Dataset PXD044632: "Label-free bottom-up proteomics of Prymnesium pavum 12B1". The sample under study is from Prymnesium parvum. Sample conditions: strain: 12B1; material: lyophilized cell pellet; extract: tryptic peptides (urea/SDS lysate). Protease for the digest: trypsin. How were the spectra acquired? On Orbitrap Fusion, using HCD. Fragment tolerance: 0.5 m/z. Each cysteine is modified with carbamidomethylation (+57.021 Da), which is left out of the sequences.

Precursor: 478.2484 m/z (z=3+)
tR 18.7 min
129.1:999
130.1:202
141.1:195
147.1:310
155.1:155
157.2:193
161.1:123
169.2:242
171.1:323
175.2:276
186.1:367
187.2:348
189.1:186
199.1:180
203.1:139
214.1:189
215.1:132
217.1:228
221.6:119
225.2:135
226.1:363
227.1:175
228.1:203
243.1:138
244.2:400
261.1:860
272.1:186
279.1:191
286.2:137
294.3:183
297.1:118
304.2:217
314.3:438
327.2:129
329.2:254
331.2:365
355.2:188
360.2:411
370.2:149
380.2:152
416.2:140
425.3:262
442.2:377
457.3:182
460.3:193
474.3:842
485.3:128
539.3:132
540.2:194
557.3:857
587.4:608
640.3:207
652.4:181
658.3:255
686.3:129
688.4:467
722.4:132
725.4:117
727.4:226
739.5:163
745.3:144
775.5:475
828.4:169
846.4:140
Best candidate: KGGAQDTSTLNVNK
Confidence in the match: 99%
Molecular formula: C58H101N19O23
Calculated mass: 1431.7318 Da
Matched intensity: 60%
Measured neutral mass: 1431.723 Da
Assignments: 129.1 [y1-H2O], 147.1 [y1], 186.1 [b2], 221.6 [b5^2], 225.2 [b3-H2O], 226.1 [b3-NH3], 243.1 [b3], 244.2 [y2-NH3], 261.1 [y2], 286.2 [a4], 294.3 [y5^2], 314.3 [b4], 360.2 [y3], 425.3 [b5-NH3], 442.2 [b5], 457.3 [y4-NH3], 474.3 [y4], 539.3 [b6-H2O], 557.3 [b6], 587.4 [y5], 640.3 [b7-H2O], 658.3 [b7], 688.4 [y6], 727.4 [b8-H2O], 745.3 [b8], 775.5 [y7], 828.4 [b9-H2O], 846.4 [b9]